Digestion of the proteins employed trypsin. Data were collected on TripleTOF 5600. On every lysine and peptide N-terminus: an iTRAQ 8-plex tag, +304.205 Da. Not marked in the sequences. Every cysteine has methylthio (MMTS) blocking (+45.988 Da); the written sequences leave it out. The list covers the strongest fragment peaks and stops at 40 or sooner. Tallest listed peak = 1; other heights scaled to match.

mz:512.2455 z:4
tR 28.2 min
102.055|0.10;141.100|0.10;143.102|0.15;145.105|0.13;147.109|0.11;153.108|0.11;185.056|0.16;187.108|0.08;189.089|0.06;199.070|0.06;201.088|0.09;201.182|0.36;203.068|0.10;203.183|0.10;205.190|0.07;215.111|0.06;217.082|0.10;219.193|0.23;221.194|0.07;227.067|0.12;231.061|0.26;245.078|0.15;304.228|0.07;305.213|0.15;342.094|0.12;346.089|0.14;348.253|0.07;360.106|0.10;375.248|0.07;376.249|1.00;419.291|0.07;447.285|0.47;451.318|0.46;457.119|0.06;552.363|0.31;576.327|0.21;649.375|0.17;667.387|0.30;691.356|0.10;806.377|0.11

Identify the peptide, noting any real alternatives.
AAEDDEDDDVDTK 99%

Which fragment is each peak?
376.249 b1
447.285 b2
451.318 y1
552.363 y2
667.387 y3
231.061 int DD
576.327 b3
649.375 y3-H2O
245.078 int ED
305.213 tag ion
346.089 int DDD
227.067 int ED-H2O
806.377 b5
217.082 int DT
691.356 b4
102.055 imm E
201.088 int AE
419.291 a2
348.253 a1
199.070 int DT-H2O

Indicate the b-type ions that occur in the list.
b1, b2, b3, b4 and b5.